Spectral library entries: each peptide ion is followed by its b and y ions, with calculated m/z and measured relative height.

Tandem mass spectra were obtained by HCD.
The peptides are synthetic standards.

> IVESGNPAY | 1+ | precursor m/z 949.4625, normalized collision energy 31
182.0812 | 20 y1; 213.1598 | 260 b2; 253.1183 | 110 y2
342.2024 | 150 b3; 350.1711 | 999 y3; 429.2344 | 40 b4
464.2140 | 80 y4; 486.2558 | 50 b5; 600.2988 | 180 b6
697.3515 | 30 b7; 737.3101 | 20 y7; 768.3887 | 40 b8

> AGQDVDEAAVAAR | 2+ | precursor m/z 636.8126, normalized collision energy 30
129.0659 | 90 b2; 175.1190 | 40 y1; 246.1561 | 80 y2
257.1244 | 160 b3; 317.1932 | 220 y3; 372.1514 | 230 b4
416.2616 | 130 y4; 471.2198 | 100 b5; 487.2987 | 230 y5
558.3358 | 270 y6; 572.7833 | 40 y11^2; 687.3784 | 240 y7
802.4053 | 999 y8; 901.4738 | 280 y9; 1016.5007 | 440 y10

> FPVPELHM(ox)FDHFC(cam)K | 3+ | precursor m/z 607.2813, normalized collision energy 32
147.1128 | 140 y1; 245.1284 | 549 b2; 296.1390 | 10 y4^2
307.1435 | 330 y2; 344.1969 | 130 b3; 410.7213 | 30 b7^2
454.2119 | 140 y3; 500.7044 | 30 y7^2; 569.2339 | 90 y8^2
591.2708 | 230 y4; 625.7759 | 130 y9^2; 683.3763 | 20 b6
683.8161 | 20 b11^2; 690.2972 | 60 y10^2; 706.2977 | 60 y5
738.8235 | 999 y11^2; 757.3503 | 60 b12^2; 788.3578 | 150 y12^2
836.8842 | 70 y13^2; 853.3661 | 110 y6; 1000.4016 | 80 y7
1137.4604 | 60 y8; 1250.5446 | 30 y9; 1476.6399 | 20 y11

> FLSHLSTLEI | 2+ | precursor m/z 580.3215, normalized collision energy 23
132.1019 | 480 y1; 261.1445 | 170 y2; 450.2529 | 70 b8^2
475.2762 | 30 y4; 485.2507 | 20 b4; 514.7742 | 400 b9^2
598.3348 | 120 b5; 685.3668 | 90 b6; 786.4145 | 230 b7
899.4833 | 739 y8; 1028.5411 | 999 b9